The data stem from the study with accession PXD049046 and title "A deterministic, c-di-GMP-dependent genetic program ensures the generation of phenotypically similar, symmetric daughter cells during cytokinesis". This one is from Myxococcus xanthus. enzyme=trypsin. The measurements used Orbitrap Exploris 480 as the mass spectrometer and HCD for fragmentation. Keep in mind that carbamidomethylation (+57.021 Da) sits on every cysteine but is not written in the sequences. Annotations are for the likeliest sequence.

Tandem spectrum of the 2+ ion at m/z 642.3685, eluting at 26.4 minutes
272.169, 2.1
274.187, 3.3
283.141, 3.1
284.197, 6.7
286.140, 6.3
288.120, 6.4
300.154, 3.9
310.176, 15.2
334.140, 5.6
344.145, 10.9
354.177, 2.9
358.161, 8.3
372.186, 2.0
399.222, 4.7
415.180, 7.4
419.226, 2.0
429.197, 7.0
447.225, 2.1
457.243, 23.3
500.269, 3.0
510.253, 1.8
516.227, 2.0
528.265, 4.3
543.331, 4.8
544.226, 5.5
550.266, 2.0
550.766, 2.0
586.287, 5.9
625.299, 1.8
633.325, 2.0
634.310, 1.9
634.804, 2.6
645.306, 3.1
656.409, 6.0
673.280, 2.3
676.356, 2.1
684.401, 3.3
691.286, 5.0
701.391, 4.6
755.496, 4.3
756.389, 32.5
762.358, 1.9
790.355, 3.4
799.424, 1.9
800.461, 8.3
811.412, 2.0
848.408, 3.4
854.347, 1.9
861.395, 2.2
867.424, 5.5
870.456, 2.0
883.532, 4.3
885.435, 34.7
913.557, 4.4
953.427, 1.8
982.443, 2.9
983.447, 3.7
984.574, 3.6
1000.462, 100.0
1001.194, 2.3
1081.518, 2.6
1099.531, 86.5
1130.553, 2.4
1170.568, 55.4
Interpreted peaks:
272.17 → y2 +PR
543.33 → y5 +GLT
656.41 → y6 +L
883.53 → y8 +QV
288.12 → b3 +SAE
Likeliest peptide: SAELQVLGLTPR, 0.90
Modifications: none
Formula: C56H98N16O18
Precursor error: -1.6 ppm
Matched intensity: 4%
Backbone bonds with an ion: 5 of 11
Precursor neutral mass: 1282.722 Da
Order not shown by the fragments: S1-E3, Q5-V6, G8-T10, P11-R12
Likely co-fragmented peptide: IAVDELGEFYK/2 at m/z 642.33, with b3 284.20, y2 310.18, b4 399.22, y3 457.24, b5 528.27, y4 586.29, y6 756.39, y7 885.44, y8 1000.46, y9 1099.53, y10 1170.57